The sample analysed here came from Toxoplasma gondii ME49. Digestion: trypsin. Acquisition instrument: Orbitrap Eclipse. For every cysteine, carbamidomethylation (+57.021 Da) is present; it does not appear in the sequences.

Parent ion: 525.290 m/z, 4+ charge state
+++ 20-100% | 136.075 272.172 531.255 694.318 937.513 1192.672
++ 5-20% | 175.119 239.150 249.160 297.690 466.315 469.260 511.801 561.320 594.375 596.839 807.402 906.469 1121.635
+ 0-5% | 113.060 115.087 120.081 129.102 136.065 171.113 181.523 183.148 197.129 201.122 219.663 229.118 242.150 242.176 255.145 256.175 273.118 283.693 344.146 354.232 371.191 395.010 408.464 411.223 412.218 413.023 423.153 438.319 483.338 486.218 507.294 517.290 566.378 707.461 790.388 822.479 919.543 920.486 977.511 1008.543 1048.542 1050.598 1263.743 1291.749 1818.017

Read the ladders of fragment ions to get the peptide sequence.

The precursor's neutral mass is 2097.131 Da, given m/z 525.290 and charge 4+.

The y-ion series, read from the C-terminus, with a start of 19.018 (water plus a proton):
y1 175.119: +156.101 = R
y2 272.172: +97.053 = P
y 531.255: +259.083 = tentatively C(+57.02) + V, or M + Q, order unknown
y 694.318: +163.063 = Y
y 807.402: +113.084 = L/I
y 906.469: +99.067 = V
y 977.511: +71.042 = A
y 1048.542: +71.031 = A
Gap between the last y ion and the whole peptide (MH+): 1049.60 = a stretch that the mass alone does not identify

b-ion series, N-terminus onward, starting at 1.007 (a proton):
b2 256.175: +255.168 = tentatively R + V, order unknown
b4 466.315: +210.140 = tentatively L/I + P, order unknown
b5 594.375: +128.060 = Q
b6 707.461: +113.086 = L/I
b7 822.479: +115.018 = D
b8 937.513: +115.034 = D
b9 1050.598: +113.085 = L/I
b10 1121.635: +71.037 = A
b11 1192.672: +71.037 = A
b12 1291.749: +99.077 = V

From these steps alone: {255.168}{210.140}QLDDLAAVLY{259.083}PR. L stands for leucine or isoleucine, which have the same mass.

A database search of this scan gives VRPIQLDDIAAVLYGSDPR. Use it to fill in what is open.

The gap of 255.168 is VR, calculated 255.170.
The gap of 210.140 is PI, calculated 210.137.
The gap of 259.083 is GSD, calculated 259.080.
Peptide mass: 2097.122 Da (calculated).

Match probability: 99%
What each peak is: 272.172 (y2), 937.513 (b8), 694.318 (y6), 531.255 (y5), 1192.672 (b11), 136.075 (immonium Y), 561.320 (b10++), 594.375 (b5), 807.402 (y7), 466.315 (b4), 596.839 (b11++), 469.260 (b8++), 297.690 (b5++), 175.119 (y1), 1121.635 (b10), 906.469 (y8), 239.150 (b2-NH3), 344.146 (internal-LDD), 256.175 (b2), 1291.749 (b12), 977.511 (y9), 120.081 (b2-NH3++), 707.461 (b6), 242.150 (internal-IQ), 1048.542 (y10), 255.145 (y2-NH3), 1050.598 (b9), 920.486 (b8-NH3), 423.153 (internal-YGSD), 354.232 (b6++), 822.479 (b7), 517.290 (b9-NH3++), 371.191 (internal-DIAA), 438.319 (a4), 566.378 (a5), 1263.743 (a12), 229.118 (internal-LD), 201.122 (internal-LD-CO), 171.113 (internal-AV)